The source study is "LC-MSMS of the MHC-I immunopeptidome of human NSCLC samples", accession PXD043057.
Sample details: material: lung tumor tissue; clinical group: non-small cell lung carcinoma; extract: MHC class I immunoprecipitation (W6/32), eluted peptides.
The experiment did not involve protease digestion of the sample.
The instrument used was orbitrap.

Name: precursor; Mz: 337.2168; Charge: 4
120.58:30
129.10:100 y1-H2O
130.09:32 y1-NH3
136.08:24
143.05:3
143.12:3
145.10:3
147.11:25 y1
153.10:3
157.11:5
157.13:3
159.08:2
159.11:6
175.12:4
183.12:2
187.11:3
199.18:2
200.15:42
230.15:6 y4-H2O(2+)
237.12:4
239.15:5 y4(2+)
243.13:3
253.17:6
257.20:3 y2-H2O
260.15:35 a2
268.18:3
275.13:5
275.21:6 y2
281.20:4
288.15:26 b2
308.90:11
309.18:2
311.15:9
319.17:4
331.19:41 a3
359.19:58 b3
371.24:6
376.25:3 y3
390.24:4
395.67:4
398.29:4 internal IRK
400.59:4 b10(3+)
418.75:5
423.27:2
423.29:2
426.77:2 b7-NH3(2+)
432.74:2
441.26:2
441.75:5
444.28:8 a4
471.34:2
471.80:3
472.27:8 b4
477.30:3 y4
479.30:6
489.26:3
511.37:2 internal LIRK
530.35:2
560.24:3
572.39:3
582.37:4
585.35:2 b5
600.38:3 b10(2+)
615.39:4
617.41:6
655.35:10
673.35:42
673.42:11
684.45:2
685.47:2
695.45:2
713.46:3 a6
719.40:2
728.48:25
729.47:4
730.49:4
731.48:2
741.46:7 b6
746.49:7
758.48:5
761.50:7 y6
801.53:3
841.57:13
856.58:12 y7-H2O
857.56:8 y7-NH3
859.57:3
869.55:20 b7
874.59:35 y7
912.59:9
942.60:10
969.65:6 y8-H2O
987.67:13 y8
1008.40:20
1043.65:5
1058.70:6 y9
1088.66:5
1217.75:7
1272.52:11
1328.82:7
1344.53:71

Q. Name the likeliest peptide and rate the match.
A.
- RMALIRKTTKK - confident

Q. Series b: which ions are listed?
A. b2, b3, b4, b5, b6, b7 and b10.

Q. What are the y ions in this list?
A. y1, y2, y3, y4, y6, y7, y8 and y9.

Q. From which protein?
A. Transcription initiation factor TFIID subunit 12 (TAF12, Q16514), residues 151 to 161.